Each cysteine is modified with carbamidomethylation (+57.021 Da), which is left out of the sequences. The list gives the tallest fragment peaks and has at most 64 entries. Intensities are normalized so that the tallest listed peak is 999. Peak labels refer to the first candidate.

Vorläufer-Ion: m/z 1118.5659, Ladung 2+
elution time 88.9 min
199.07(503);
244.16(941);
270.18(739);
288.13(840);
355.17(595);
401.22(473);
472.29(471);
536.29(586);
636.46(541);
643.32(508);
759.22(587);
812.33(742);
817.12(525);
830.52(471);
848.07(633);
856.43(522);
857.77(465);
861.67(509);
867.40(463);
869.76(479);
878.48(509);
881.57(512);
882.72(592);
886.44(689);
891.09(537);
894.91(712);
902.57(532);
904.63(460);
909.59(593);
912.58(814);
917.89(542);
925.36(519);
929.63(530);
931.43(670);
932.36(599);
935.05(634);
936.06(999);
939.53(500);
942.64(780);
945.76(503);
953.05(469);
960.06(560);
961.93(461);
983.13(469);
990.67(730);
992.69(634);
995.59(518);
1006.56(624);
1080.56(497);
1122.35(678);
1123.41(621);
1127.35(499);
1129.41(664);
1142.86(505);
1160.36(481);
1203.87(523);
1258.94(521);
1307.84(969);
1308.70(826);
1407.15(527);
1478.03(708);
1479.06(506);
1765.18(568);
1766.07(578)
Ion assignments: y2 +PK at 244.16 | y4 +YE at 536.29 | y7 +LLV at 861.67 | y11 at 1307.84 | y13 +AV at 1478.03 | y16 +TGE at 1765.18 | b3 +DTA at 288.13 | b4 +L at 401.22 | b5 +A at 472.29 | b9 at 830.52 | b10 +V at 929.63 | b2-H2O at 199.07 | b3-H2O at 270.18 | y11+i at 1308.70 | y13+i at 1479.06 | y16+i at 1766.07
Hits: {"DTALATGEAVSEETLLVYEPK": 0.90}
Chemical formula: C98H158N22O37 | Calculated monoisotopic mass: 2235.1158 Da | Share of listed intensity explained: 27% | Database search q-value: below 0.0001 | Organism: Toxoplasma gondii | Measured neutral mass: 2235.117 Da | Stretches of unproven order: D1-A3, T6-E8, S11-T14, L15-V17, Y18-E19, P20-K21

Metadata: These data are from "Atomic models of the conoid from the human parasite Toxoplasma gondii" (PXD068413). The sample was sourced from Toxoplasma gondii. Peptides were produced with trypsin as the protease. Spectrometer: Orbitrap Eclipse. Expect fragment mass errors of up to 0.5 m/z.